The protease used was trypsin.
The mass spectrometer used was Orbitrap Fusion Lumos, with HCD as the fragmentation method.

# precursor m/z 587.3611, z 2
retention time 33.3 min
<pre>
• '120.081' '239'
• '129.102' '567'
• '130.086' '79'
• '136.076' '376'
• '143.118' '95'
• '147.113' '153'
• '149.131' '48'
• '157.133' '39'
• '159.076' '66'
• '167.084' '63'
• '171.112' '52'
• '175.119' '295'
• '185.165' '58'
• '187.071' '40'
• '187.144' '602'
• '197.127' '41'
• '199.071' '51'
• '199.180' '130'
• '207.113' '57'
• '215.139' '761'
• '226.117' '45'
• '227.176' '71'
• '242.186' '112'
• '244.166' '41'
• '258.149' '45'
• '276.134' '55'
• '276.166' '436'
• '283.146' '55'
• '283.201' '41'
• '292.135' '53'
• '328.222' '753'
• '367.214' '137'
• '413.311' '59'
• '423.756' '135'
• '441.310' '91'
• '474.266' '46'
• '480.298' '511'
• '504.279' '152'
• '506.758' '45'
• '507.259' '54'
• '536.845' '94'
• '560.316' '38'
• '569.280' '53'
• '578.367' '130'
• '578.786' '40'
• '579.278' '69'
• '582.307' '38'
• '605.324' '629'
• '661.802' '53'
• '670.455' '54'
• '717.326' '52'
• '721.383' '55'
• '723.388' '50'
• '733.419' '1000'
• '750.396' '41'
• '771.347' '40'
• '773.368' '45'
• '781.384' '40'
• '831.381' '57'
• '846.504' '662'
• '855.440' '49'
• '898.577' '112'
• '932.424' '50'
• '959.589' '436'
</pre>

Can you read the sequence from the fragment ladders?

Precursor m/z 587.3611 at 2+ works out to 1172.708 Da neutral mass.

In the y series, reading runs from the C-terminus and begins at water plus a proton (19.018):
y1 175.119: +156.101 = R
y2 276.166: +101.047 = T
y4 504.279: +228.113 = a mass that would fit D + L/I, or E + V, or M + P
y5 605.324: +101.045 = T
y6 733.419: +128.095 = K
y7 846.504: +113.085 = L/I
y8 959.589: +113.085 = L/I
From: last y ion; to: whole peptide (MH+); difference: 214.13 = a mass that would fit L/I + T

b ladder, read from the N-terminal end, beginning with a proton (1.007):
b2 215.139: +214.132 = a mass that would fit L/I + T
b3 328.222: +113.083 = L/I
b4 441.310: +113.088 = L/I
b6 670.455: +229.145 = a mass that would fit K + T

Sequence with mass gaps: <gap 214.132>LLKT<gap 228.113>TR. Read L as L or I.

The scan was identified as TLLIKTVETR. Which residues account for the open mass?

214.132: TL, 214.132 by calculation
228.113: VE, 228.111 by calculation
The whole peptide comes to 1172.713 Da, against 1172.708 measured.

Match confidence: 99%
Assignments:
- y1+, 175.119
- a2+, 187.144
- b2-H2O+, 197.127
- int LL-CO, 199.180
- b2+, 215.139
- int LL, 227.176
- int IK, 242.186
- y2+, 276.166
- b3+, 328.222
- y6++, 367.214
- a4+, 413.311
- y7++, 423.756
- b4+, 441.310
- y8++, 480.298
- y4+, 504.279
- y9++, 536.845
- y5+, 605.324
- b6+, 670.455
- y6+, 733.419
- y7+, 846.504
- y8+, 959.589